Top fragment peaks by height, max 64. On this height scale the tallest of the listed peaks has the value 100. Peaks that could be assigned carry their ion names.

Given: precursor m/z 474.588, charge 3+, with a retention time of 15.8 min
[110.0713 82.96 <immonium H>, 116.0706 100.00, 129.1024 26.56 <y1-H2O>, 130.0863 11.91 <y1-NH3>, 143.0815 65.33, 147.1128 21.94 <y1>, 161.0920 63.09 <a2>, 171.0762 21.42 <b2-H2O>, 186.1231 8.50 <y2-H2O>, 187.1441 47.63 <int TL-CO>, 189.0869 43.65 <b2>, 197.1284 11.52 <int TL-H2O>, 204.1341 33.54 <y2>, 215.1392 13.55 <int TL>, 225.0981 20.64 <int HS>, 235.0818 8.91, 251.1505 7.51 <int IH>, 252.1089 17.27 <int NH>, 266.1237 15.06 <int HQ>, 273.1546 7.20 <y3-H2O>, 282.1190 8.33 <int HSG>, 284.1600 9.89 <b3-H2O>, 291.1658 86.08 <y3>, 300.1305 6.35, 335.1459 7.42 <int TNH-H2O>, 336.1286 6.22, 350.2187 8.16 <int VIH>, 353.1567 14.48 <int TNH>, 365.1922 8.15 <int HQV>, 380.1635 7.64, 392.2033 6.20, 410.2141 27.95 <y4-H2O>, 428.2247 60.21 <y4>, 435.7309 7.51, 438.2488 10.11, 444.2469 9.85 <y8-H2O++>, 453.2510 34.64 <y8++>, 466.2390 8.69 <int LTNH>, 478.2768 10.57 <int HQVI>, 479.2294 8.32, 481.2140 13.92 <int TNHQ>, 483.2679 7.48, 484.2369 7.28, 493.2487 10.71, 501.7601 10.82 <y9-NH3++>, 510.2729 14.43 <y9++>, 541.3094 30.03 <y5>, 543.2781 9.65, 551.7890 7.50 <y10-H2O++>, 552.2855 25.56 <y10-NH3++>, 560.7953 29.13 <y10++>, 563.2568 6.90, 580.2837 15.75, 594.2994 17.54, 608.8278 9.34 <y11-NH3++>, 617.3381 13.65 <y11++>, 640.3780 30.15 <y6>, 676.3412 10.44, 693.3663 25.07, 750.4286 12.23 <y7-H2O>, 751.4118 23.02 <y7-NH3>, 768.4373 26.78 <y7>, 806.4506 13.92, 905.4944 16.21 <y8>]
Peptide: STLTNHQVIHSGK
Posterior probability: 0.99
Modified residues: none
Theoretical neutral mass: 1420.7423 Da
Share of listed intensity explained: 74%
Residues whose order the peaks leave open: S1-T2

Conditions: Sample details: run type: standard. Precursor fragmentation: HCD. Origin: chemical peptide synthesis.